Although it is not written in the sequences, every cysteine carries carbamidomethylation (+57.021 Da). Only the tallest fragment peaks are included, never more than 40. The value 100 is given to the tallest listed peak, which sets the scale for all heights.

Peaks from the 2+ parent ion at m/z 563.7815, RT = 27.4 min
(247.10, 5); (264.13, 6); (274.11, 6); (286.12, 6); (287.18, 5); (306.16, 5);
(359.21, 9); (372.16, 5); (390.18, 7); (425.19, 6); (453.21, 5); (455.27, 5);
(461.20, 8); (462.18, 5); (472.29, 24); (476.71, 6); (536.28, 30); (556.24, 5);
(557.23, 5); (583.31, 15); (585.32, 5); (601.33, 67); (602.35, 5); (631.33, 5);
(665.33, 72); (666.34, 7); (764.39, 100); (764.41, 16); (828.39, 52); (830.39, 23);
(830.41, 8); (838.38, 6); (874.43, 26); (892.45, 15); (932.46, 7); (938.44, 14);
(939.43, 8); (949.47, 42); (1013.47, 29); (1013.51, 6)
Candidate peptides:
1. LGQYEIM(+15.99)TR [confident, 99%]
Modified residues: oxidation on M7; Formula: C48H79N13O16S; Calculated mass: 1125.5488 Da; Bond coverage: 4 of 8; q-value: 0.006; Measured neutral mass: 1125.548 Da; Order not shown by the fragments: G2-Q3, I6-R9
What each peak is: y(4)+ at 536.28 | y(5)+ +E at 665.33 | y(6)+ +Y at 828.39 | y(8)+ +GQ at 1013.47 | y(4)-CH4SO+ at 472.29 | y(5)-CH4SO+ at 601.33 | y(6)-CH4SO+ at 764.39 | y(7)-CH4SO+ at 892.45 | y(7)-H2O+ at 938.44 | y(7)-NH3+ at 939.43 | y(8)-CH4SO+ at 949.47

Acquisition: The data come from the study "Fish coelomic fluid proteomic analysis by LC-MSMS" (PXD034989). Digestion: trypsin. Instrument for these spectra: timsTOF Pro.